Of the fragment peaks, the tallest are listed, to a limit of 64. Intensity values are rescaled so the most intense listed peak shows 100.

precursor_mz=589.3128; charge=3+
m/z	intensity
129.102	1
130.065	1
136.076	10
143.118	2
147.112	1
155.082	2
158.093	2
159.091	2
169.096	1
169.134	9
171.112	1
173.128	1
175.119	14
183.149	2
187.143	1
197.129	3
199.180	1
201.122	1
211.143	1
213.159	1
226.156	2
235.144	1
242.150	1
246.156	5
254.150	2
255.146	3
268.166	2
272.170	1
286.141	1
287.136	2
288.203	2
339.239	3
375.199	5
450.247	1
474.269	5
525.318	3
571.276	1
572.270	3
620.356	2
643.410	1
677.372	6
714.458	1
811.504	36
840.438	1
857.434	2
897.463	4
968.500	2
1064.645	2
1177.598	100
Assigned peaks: y1 +R (175.119), y3 +FQ (450.247), y5 +GI (620.356), y6 +G (677.372), y7 +Y (840.438), y8 +G (897.463), y9 +A (968.500), b2 +IQ (242.150), y1-NH3 (158.093), Y immonium (136.076)
Candidate: IQEGVSALAGYGGIFQR (99%)
Modified residues: none; Mass error: +0.4 ppm; Share of listed intensity explained: 17%; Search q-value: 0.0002; Protein match: Propionyl-CoA carboxylase beta chain 5 (accD1, A0ABY3YZI9); Precursor neutral mass: 1764.917 Da; Residues the ladder does not order: I1-Q2, E3-L8, G13-I14, F15-Q16

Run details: The sample originates from Streptomyces rimosus subsp. rimosus. Recorded for this sample: material: cells. Digest: trypsin. The instrument was Q Exactive HF. Fragment m/z values are singly charged equivalents where a charge could be assigned, and as recorded otherwise.